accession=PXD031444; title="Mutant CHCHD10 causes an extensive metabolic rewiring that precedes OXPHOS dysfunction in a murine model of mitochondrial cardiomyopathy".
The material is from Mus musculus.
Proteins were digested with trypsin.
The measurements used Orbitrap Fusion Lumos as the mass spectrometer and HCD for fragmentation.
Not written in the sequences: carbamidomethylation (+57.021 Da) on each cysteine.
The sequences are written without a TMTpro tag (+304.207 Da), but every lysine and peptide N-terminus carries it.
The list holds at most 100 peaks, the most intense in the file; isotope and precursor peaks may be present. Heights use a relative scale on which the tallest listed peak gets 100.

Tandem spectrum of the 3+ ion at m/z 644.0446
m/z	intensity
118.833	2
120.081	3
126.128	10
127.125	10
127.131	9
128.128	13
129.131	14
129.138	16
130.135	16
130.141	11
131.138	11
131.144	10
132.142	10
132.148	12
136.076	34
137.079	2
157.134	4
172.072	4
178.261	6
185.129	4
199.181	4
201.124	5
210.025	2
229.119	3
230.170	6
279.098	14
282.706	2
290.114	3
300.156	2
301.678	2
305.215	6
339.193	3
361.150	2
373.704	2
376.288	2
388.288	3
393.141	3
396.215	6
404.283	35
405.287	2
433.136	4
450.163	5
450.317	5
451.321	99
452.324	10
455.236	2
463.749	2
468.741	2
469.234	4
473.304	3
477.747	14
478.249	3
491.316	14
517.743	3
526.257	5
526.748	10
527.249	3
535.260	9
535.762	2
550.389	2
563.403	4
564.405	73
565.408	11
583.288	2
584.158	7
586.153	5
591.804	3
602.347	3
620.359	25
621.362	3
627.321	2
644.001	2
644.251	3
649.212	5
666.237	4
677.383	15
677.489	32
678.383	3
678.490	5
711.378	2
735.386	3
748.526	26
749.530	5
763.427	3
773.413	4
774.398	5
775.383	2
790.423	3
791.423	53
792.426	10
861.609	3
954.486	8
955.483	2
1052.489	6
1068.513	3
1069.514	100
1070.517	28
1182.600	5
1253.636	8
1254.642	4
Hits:
#1 VSEGNYDIALIK (99%)
Calculated mass: 1929.1068 Da | Intensity explained: 84% | Bonds covered: 11 of 11 | Source protein: Plasma kallikrein (Klkb1, P26262) | Residues: 477-488
Annotation:
reporter ion	126.128
reporter ion	127.125
reporter ion	127.131
reporter ion	128.128
reporter ion	129.131
reporter ion	129.138
reporter ion	130.135
reporter ion	130.141
reporter ion	131.138
reporter ion	131.144
reporter ion	132.142
reporter ion	132.148
immonium Y	136.076
immonium Y isotope	137.079
int. IA-CO	157.134
int. GN	172.072
int. IA	185.129
int. DI-CO	201.124
int. DI	229.119
int. YD	279.098
y2 2+	282.706
int. DIA	300.156
intact tag	305.215
a1	376.288
int. NYD	393.141
b1	404.283
b1 isotope	405.287
int. GNYD	450.163
y1	451.321
y1 isotope	452.324
b2-H2O	473.304
b2	491.316
y2	564.405
y2 isotope	565.408
b3-H2O	602.347
b3	620.359
b3 isotope	621.362
b4	677.383
y3	677.489
b4 isotope	678.383
y3 isotope	678.490
y4	748.526
y4 isotope	749.530
a5	763.427
b5-H2O	773.413
b5-NH3	774.398
b5	791.423
b5 isotope	792.426
y5	861.609
b6	954.486
b6 isotope	955.483
b7-NH3	1052.489
b7	1069.514
b7 isotope	1070.517
b8	1182.600
b9	1253.636
b9 isotope	1254.642